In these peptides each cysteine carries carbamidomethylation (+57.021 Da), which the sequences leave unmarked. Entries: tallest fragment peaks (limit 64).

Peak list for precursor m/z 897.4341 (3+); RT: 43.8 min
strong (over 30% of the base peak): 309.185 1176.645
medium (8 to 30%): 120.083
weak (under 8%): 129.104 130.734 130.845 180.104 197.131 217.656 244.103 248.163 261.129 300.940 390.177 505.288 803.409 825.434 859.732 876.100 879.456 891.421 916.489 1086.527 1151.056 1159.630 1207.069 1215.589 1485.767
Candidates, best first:
#1 LM(+15.99)EENEDTKNLSNEDKFELFTK	0.60
Fragment matches: 248.163 -> y2 | 1086.527 -> y18++ | 1151.056 -> y19++ | 1215.589 -> y20++ | 859.732 -> y21+++ | 261.129 -> b2 | 390.177 -> b3 | 129.104 -> y1-H2O | 1207.069 -> y20-NH3++ | 197.131 -> b2-CH4SO | 876.100 -> precursor-CH4SO+++ | 891.421 -> precursor-H2O+++ | 120.083 -> imm(F)

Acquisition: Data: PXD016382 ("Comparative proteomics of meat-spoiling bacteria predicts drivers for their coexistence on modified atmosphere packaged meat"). Five meat-spoiling bacteria (Brochothrix thermosphacta and four lactic acid bacteria of the genera Carnobacterium and Leuconostoc) were grown in a meat simulation medium under constant aeration with air, 100% N2, 30% CO2/70% O2 or 30% CO2/70% N2. The study asks how oxygen and carbon dioxide reshape each species' proteome, using label-free quantitative proteomics of exponential-phase cells from triplicate cultures. Recorded for this sample: material: bacterial cells; medium: meat simulation medium; time: exponential growth phase. Peptides were produced with trypsin as the protease. These are HCD spectra acquired on Q Exactive HF-X.